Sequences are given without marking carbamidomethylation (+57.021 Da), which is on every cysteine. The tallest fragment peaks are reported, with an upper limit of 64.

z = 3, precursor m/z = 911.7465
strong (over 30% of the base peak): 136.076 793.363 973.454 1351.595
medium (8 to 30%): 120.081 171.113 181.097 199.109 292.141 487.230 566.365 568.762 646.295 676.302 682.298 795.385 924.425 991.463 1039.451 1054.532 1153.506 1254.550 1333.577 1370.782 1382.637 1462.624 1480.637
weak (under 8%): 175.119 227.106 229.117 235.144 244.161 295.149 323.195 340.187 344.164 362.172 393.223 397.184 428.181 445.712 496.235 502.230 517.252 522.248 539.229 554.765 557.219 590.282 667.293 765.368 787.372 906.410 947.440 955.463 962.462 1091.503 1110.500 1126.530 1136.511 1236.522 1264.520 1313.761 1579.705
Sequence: [Delta:H(2)C(2)]-HQPQEFPTYVEPTNDEICEAFR (confidence 85%)
Mods: an acetaldehyde adduct on the N-terminus
Error: -0.0 ppm
Intensity explained: 82%
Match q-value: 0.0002
Residues the ladder does not order: H1-Q2, P3-Q4, T13-N14, C18-E19, A20-F21
Peak identities:
m/z 1351.595: y11
m/z 793.363: b6
m/z 136.076: immonium Y
m/z 973.454: b8-H2O
m/z 676.302: y11++
m/z 646.295: b5
m/z 1480.637: y12
m/z 1382.637: b11
m/z 991.463: b8
m/z 292.141: b2
m/z 682.298: y5
m/z 1254.550: y10
m/z 924.425: y7
m/z 1039.451: y8
m/z 120.081: immonium F
m/z 181.097: int(PT-H2O)
m/z 1333.577: y11-H2O
m/z 795.385: y6
m/z 199.109: int(PT)
m/z 487.230: b8-H2O++
m/z 568.762: b9-H2O++
m/z 171.113: int(PT-CO)
m/z 1462.624: y12-H2O
m/z 1136.511: b9-H2O
m/z 1579.705: y13
m/z 393.223: y3
m/z 765.368: a6
m/z 175.119: y1
m/z 502.230: int(PQEF)
m/z 557.219: int(PTNDE)
m/z 590.282: int(PTYVE)
m/z 428.181: int(PTND)
m/z 496.235: b8++
m/z 667.293: y11-H2O++
m/z 397.184: b6++
m/z 517.252: b4
m/z 362.172: int(PTY)
m/z 906.410: y7-H2O
m/z 1236.522: y10-H2O
m/z 229.117: int(VE)
m/z 445.712: b7++

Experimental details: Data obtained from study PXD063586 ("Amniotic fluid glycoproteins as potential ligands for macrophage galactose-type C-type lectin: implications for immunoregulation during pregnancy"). Biological source: Homo sapiens. The study tests whether human amniotic fluid glycoproteins bind the macrophage galactose-type C-type lectin (MGL, CLEC10A), a possible immunoregulatory route during pregnancy. Amniotic fluid proteins were isolated by MGL pull-down and by the GalNAc-binding lectins WFL and VVL, and identified by LC-MS/MS. MGL-isolated proteins were also separated by gel into fractions. Recorded for this sample: material: amniotic fluid. Digestion was done with trypsin. The instrument used was Orbitrap Exploris 480.